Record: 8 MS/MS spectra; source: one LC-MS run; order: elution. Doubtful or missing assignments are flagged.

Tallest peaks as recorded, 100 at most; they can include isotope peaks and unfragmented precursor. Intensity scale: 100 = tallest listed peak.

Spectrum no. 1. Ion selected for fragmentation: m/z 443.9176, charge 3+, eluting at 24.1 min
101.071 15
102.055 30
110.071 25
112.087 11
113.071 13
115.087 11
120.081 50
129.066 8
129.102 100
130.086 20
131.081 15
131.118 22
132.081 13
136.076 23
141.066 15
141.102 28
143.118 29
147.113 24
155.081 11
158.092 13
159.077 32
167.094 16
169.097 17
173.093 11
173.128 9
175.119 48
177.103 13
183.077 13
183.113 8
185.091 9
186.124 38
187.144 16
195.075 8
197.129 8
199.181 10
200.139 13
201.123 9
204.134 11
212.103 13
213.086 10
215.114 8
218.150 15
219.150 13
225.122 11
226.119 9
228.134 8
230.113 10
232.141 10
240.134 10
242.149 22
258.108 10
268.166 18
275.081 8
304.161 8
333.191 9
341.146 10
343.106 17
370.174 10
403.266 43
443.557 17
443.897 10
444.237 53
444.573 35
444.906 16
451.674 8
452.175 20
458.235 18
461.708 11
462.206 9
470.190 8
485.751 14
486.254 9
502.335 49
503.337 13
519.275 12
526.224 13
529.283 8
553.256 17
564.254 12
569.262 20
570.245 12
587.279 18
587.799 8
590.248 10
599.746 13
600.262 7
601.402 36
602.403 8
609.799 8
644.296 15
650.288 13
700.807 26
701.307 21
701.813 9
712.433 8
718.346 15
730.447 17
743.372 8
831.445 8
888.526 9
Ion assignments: [(147.113, "y1"), (218.150, "y2"), (403.266, "y3"), (502.335, "y4"), (601.402, "y5"), (730.447, "y6"), (242.149, "b2"), (129.102, "y1-H2O"), (130.086, "y1-NH3"), (200.139, "y2-H2O"), (201.123, "y2-NH3"), (712.433, "y6-H2O"), (225.122, "b2-NH3"), (101.071, "immonium Q"), (102.055, "immonium E"), (503.337, "y4 isotope"), (602.403, "y5 isotope")]
Candidates:
  IQEAGTEVVK[+57.0215]AK, probability 90%
Monoisotopic mass: 1328.7300 Da
Precursor error: +0.7 ppm
Source protein: Malate dehydrogenase (MDH2, F6TYW4)
Species: Equus caballus

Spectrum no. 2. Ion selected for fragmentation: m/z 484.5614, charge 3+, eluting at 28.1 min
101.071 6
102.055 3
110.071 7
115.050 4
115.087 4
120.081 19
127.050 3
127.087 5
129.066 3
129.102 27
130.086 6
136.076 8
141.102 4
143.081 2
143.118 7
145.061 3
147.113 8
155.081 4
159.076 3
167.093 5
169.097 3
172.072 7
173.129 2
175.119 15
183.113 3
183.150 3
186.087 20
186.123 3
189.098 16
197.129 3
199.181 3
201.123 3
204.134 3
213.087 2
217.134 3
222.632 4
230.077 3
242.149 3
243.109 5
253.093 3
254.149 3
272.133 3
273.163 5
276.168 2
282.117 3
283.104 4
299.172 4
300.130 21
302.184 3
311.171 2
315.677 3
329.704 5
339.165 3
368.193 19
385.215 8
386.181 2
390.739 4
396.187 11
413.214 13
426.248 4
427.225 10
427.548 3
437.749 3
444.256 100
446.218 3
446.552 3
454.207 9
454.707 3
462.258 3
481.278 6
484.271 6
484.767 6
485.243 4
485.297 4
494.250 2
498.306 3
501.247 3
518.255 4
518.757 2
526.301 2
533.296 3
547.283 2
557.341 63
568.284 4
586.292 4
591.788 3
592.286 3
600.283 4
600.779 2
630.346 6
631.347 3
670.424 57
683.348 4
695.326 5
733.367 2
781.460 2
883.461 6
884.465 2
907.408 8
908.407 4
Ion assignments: [(501.247, "y3"), (695.326, "y4"), (907.408, "y6"), (454.207, "y6 2+"), (518.255, "y7 2+"), (591.788, "y8 2+"), (446.218, "y10 3+"), (145.061, "a2"), (110.071, "immonium H"), (120.081, "immonium F"), (136.076, "immonium Y"), (446.552, "y10 3+ isotope"), (454.707, "y6 2+ isotope"), (518.757, "y7 2+ isotope"), (592.286, "y8 2+ isotope"), (908.407, "y6 isotope")]
Candidates:
  DGPFKPDH[+57.0215]YRY, probability 40%

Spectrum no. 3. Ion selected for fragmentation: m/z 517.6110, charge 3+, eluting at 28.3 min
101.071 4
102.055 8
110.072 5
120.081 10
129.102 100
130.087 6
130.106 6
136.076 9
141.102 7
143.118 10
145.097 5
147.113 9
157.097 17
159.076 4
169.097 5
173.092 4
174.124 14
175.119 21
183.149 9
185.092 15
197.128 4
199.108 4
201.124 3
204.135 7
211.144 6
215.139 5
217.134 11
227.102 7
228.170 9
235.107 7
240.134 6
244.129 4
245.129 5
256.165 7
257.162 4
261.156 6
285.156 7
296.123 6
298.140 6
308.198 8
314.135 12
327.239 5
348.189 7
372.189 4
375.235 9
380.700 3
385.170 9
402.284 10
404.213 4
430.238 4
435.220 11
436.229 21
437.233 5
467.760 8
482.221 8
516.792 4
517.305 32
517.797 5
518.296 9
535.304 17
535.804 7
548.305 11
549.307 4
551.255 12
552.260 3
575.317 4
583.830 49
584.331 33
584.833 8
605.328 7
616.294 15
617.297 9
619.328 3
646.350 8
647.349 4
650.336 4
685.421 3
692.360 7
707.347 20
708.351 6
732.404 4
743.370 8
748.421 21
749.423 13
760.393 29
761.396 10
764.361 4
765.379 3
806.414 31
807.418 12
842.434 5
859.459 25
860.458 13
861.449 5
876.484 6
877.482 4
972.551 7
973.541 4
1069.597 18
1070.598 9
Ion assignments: [(175.119, "y1"), (402.284, "y3"), (646.350, "y5"), (760.393, "y6"), (380.700, "y6 2+"), (859.459, "y7"), (430.238, "y7 2+"), (972.551, "y8"), (1069.597, "y9"), (535.304, "y9 2+"), (583.830, "y10 2+"), (732.404, "y13 2+"), (185.092, "b2"), (314.135, "b3"), (385.170, "b4"), (482.221, "b5"), (692.360, "b7"), (743.370, "y6-NH3"), (372.189, "y6-NH3 2+"), (842.434, "y7-NH3"), (575.317, "y10-NH3 2+"), (296.123, "b3-H2O"), (157.097, "a2"), (298.140, "internal PEA"), (308.198, "internal PPL"), (605.328, "internal PEAPPL"), (102.055, "immonium E"), (535.804, "y9 2+ isotope"), (584.331, "y10 2+ isotope"), (584.833, "y10 2+ 2nd isotope"), (647.349, "y5 isotope"), (761.396, "y6 isotope"), (860.458, "y7 isotope"), (1070.598, "y9 isotope")]
Candidates:
  SPEAPPLVNEDVKR, probability 99%
Monoisotopic mass: 1549.8100 Da
Precursor error: +0.7 ppm
Source protein: Dolichyl-diphosphooligosaccharide--protein glycosyltransferase subunit 1 (RPN1, A0A3Q2HGV6)
Species: Equus caballus

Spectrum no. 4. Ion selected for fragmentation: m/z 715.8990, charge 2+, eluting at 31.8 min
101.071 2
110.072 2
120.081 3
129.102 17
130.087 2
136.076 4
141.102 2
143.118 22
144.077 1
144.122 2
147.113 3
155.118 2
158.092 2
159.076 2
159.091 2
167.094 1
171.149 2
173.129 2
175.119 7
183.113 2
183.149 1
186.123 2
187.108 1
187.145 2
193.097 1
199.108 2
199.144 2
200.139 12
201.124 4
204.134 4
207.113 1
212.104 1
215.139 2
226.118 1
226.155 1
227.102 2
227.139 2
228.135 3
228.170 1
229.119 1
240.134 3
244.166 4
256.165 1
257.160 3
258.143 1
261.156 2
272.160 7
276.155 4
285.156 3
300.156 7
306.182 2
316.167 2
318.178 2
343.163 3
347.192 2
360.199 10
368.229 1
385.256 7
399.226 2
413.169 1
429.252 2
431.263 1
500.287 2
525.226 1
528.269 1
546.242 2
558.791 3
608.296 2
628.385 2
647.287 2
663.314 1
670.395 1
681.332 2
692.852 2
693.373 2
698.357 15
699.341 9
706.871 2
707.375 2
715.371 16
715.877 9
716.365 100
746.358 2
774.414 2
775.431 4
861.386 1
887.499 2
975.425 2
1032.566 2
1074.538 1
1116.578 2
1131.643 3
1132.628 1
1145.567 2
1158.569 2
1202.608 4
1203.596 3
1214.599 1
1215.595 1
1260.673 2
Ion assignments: [(276.155, "y2"), (347.192, "y3"), (775.431, "y7"), (1032.566, "y9"), (1131.643, "y10"), (1260.673, "y11"), (300.156, "b2"), (399.226, "b3"), (528.269, "b4"), (258.143, "y2-H2O"), (143.118, "a1"), (272.160, "a2"), (256.165, "internal AIA"), (316.167, "internal PFA"), (429.252, "internal PFAI"), (500.287, "internal PFAIA"), (628.385, "internal PFAIAK"), (120.081, "immonium F"), (144.122, "a1 isotope")]
Candidates:
  [+57.0215]-IEVEKPFAIAKE, probability 60%
  IE[+57.0215]VEKPFAIAKE, probability 10%
Too few site-determining ions to place the modification firmly.

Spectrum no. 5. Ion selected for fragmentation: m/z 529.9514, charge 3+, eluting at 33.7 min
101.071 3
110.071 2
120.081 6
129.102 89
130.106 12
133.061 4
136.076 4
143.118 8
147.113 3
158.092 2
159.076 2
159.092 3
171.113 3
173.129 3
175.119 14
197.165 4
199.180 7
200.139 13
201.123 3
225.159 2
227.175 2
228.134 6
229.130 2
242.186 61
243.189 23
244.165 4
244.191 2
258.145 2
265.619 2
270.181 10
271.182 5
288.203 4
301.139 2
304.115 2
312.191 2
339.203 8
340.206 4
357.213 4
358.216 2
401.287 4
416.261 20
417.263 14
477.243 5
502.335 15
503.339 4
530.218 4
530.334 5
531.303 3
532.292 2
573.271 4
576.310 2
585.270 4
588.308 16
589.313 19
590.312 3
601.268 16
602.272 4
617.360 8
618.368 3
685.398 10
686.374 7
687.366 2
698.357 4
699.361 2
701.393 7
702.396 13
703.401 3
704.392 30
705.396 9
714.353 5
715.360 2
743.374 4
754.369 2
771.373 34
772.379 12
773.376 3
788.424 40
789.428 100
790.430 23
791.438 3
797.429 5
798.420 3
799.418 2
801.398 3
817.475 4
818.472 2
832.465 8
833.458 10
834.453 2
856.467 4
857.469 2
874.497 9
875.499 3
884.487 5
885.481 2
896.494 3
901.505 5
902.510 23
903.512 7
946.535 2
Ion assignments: [(175.119, "y1"), (288.203, "y2"), (401.287, "y3"), (502.335, "y4"), (617.360, "y5"), (704.392, "y6"), (817.475, "y7"), (874.497, "y8"), (265.619, "b4 2+"), (601.268, "b5"), (301.139, "b5 2+"), (714.353, "b6"), (771.373, "b7"), (158.092, "y1-NH3"), (687.366, "y6-NH3"), (477.243, "b9-H2O 2+"), (573.271, "a5"), (743.374, "a7"), (258.145, "internal GIS"), (304.115, "internal SDT"), (503.339, "y4 isotope"), (602.272, "b5 isotope"), (618.368, "y5 isotope"), (705.396, "y6 isotope"), (715.360, "b6 isotope"), (772.379, "b7 isotope"), (773.376, "b7 2nd isotope"), (818.472, "y7 isotope"), (875.499, "y8 isotope")]
Candidates:
  [+57.0215]-SNRDALGISDTLIR, probability 50%
  SNRD[+57.0215]ALGISDTLIR, probability 15%
Too few site-determining ions to place the modification firmly.

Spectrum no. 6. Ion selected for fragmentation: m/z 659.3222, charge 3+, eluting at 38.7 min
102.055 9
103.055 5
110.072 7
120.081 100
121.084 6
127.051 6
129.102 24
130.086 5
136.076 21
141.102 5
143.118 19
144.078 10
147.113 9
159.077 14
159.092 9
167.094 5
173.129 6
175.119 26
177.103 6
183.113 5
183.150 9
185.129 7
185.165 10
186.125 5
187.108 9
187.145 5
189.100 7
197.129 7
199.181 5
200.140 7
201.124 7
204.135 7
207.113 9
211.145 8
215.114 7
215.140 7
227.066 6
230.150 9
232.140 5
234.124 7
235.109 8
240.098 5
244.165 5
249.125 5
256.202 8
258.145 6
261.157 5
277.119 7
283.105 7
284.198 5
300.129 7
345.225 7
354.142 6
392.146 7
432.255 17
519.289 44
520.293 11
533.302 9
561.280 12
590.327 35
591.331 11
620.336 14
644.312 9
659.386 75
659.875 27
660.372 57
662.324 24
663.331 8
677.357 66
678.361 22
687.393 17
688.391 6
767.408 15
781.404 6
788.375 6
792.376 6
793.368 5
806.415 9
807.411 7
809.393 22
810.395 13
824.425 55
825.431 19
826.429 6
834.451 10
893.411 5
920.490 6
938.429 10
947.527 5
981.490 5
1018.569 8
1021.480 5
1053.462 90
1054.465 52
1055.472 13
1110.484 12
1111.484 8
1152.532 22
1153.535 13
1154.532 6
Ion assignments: no ion series assigned
Candidates: unassigned

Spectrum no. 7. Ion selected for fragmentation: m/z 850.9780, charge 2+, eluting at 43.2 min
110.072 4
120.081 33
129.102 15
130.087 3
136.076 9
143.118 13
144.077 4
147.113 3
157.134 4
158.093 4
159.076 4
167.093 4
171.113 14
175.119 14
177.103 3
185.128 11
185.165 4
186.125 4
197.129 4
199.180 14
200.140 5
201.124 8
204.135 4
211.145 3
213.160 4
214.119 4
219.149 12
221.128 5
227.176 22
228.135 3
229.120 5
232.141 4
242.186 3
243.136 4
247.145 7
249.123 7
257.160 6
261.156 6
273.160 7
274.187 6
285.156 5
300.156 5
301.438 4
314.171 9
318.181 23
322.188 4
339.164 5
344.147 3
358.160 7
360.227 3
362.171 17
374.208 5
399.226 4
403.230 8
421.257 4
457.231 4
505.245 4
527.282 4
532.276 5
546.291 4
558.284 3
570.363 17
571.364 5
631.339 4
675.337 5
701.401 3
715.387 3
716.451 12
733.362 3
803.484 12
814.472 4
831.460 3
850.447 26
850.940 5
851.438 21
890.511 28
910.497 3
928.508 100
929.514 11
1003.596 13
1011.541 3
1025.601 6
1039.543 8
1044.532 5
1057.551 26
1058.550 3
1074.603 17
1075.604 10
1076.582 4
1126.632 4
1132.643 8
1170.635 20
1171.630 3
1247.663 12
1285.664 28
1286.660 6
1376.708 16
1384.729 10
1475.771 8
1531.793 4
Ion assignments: [(147.113, "y1"), (261.156, "y2"), (360.227, "y3"), (570.363, "y5"), (701.401, "y6"), (1074.603, "y9"), (185.128, "b2"), (314.171, "b3"), (527.282, "b6"), (129.102, "y1-H2O"), (130.087, "y1-NH3"), (157.134, "a2"), (136.076, "immonium Y"), (571.364, "y5 isotope"), (1075.604, "y9 isotope")]
Candidates:
  IAEVGGVPYLMPLVNK isolated at M+1, probability 90%
Monoisotopic mass: 1698.9379 Da

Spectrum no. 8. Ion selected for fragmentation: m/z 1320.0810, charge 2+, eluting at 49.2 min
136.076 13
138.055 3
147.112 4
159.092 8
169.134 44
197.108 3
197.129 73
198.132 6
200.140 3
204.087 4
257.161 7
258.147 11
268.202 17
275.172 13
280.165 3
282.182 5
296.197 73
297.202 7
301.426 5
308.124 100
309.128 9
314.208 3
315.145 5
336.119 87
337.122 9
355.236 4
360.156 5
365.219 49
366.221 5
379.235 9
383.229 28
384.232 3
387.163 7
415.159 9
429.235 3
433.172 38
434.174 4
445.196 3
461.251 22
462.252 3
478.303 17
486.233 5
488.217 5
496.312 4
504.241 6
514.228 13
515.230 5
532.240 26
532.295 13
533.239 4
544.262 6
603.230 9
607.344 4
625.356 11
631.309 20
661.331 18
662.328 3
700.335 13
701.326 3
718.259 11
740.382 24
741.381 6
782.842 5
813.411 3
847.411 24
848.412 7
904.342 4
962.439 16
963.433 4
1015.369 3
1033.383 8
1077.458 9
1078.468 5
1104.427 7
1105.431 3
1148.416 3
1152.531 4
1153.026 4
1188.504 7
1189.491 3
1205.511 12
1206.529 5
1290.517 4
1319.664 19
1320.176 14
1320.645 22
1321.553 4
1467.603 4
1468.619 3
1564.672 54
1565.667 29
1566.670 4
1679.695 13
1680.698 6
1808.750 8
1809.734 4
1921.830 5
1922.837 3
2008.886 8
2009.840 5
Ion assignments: [(147.112, "y1"), (275.172, "y2"), (461.251, "y3"), (532.295, "y4"), (661.331, "y5"), (847.411, "y6"), (962.439, "y7"), (1077.458, "y8"), (1205.511, "y9"), (1467.603, "y11"), (1564.672, "y12"), (782.842, "y12 2+"), (1679.695, "y13"), (1808.750, "y14"), (1921.830, "y15"), (2008.886, "y16"), (1152.531, "y19 2+"), (336.119, "b2"), (433.172, "b3"), (532.240, "b4"), (631.309, "b5"), (257.161, "y2-H2O"), (258.147, "y2-NH3"), (1188.504, "y9-NH3"), (415.159, "b3-H2O"), (514.228, "b4-H2O"), (700.335, "b6-H2O"), (813.411, "b7-H2O"), (308.124, "a2"), (169.134, "internal PV-CO"), (197.129, "internal PV"), (296.197, "internal PVV"), (315.145, "internal WQ"), (360.156, "internal DPF"), (383.229, "internal PVVS"), (429.235, "internal VSIE"), (445.196, "internal SIED"), (488.217, "internal PFDQ"), (496.312, "internal PVVSI"), (515.230, "internal EAWQ"), (625.356, "internal PVVSIE"), (136.076, "immonium Y"), (159.092, "immonium W"), (198.132, "internal PV isotope"), (297.202, "internal PVV isotope"), (309.128, "a2 isotope"), (337.122, "b2 isotope"), (384.232, "internal PVVS isotope"), (434.174, "b3 isotope"), (462.252, "y3 isotope"), (533.239, "b4 isotope"), (848.412, "y6 isotope"), (1078.468, "y8 isotope"), (1153.026, "y19 2+ isotope"), (1468.619, "y11 isotope"), (1565.667, "y12 isotope"), (1566.670, "y12 2nd isotope"), (1680.698, "y13 isotope"), (1922.837, "y15 isotope")]
Candidates:
  D[+57.0215]YPVVSIEDPFDQDDWEAWQK, probability 55%
  [+57.0215]-DYPVVSIEDPFDQDDWEAWQK, probability 20%
Too few site-determining ions to place the modification firmly.

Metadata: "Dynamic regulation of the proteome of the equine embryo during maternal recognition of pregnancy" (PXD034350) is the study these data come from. Taxon: Equus caballus. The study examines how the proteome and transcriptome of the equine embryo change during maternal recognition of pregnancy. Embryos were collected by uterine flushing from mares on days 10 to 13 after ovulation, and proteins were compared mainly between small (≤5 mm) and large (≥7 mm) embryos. Embryo samples concentrated on 10K Amicon filters, short SDS-PAGE, in-gel reduction, alkylation, LysC and trypsin digestion; nano-LC on a 50 cm C18 EasySpray column coupled to a Q Exactive HF-X, data-dependent acquisition, MaxQuant analysis. The sample: material: embryo (conceptus). Digestion protease: trypsin. Fragmentation | HCD.